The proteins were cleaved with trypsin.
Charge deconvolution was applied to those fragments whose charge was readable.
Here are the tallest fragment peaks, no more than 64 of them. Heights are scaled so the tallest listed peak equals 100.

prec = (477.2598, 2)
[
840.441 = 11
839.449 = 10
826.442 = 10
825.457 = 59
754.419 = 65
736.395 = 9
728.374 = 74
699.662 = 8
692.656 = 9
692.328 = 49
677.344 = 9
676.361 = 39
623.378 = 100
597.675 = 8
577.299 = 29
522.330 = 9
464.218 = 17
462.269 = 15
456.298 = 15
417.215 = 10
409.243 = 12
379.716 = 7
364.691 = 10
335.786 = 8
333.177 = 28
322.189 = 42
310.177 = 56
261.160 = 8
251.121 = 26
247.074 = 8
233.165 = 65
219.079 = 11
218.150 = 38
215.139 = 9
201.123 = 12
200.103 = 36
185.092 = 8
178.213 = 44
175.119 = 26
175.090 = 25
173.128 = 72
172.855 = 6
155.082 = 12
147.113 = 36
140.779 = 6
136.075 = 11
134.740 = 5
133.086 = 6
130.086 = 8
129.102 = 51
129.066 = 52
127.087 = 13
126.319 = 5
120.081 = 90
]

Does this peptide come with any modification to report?
No modifications to list.

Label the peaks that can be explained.
- y(1), 147.113
- y(2), 310.177
- y(3), 409.243
- y(4), 522.330
- y(5), 623.378
- y(6), 754.419
- y(7), 825.457
- b(2), 129.066
- b(3), 200.103
- y(1)-H2O, 129.102
- y(1)-NH3, 130.086
- internal AMTL, 417.215
- Y immonium, 136.075

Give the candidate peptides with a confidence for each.
1. GAAMTLVYK (near certain)

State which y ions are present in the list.
y1, y2, y3, y4, y5, y6 and y7.

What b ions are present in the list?
b2 and b3.

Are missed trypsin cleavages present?
Zero.

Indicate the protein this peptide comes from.
Translation initiation factor eIF2B subunit epsilon (LOC118263377, A0A9R0CW35, Spodoptera frugiperda), residues 145 to 153; the same sequence is also encoded elsewhere (other genes: 2).